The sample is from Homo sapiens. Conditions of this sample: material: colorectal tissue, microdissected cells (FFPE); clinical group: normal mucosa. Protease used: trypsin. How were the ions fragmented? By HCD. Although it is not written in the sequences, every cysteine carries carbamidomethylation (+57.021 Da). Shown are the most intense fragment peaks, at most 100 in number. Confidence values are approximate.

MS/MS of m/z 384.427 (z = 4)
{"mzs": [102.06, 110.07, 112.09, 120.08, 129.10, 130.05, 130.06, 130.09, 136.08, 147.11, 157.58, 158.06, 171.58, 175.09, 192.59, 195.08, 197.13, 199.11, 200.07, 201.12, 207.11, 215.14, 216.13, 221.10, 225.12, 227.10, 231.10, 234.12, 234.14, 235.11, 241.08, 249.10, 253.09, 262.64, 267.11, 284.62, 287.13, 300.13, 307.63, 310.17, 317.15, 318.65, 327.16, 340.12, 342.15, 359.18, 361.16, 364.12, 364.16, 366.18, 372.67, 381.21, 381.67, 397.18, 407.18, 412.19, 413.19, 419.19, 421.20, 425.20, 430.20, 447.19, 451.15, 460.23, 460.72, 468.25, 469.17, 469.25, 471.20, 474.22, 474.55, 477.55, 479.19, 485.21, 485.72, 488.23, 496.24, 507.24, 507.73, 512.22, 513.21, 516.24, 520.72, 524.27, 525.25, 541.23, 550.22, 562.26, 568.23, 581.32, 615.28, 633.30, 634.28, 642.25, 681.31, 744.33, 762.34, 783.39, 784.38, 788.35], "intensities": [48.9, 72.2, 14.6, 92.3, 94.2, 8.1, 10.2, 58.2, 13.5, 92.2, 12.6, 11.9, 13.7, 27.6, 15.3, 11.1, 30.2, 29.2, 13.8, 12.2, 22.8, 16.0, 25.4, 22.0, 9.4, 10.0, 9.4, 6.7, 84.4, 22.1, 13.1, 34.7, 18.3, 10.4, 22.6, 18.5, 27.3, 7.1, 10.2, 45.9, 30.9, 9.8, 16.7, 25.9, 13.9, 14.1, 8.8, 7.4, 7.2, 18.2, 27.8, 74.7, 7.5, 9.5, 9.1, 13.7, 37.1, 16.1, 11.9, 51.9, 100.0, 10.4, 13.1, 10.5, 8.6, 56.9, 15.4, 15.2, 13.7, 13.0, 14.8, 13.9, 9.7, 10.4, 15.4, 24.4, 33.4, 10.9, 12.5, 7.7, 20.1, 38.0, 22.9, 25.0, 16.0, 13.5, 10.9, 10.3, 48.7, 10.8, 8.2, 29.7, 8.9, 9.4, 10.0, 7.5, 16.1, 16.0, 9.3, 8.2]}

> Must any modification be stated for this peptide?
Modifications to report: none.

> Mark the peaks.
102.06: immonium E, 110.07: immonium H, 112.09: immonium R-17, 120.08: immonium F, 129.10: y1-18, 130.09: y1-17, 147.11: y1, 216.13: y2-18, 234.12: a2, 234.14: y2, 287.13: y7^3, 317.15: y5^2, 364.16: internal-PEH, 372.67: y6-18^2, 381.21: y3, 381.67: y6^2, 421.20: y7-18^2, 425.20: y10^3, 430.20: y7^2, 474.22: y11^3, 474.55: y11^3 iso1, 479.19: internal-PEHD, 485.72: y8-18^2, 496.24: y4, 562.26: internal-FREE, 633.30: y5, 744.33: y6-18, 762.34: y6

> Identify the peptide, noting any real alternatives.
NFREEPEHDFSK - 0.99

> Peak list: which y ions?
y1, y2, y3, y4, y5, y6, y7, y10 and y11.

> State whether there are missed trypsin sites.
Cleavage did not occur after R3; the total is 1.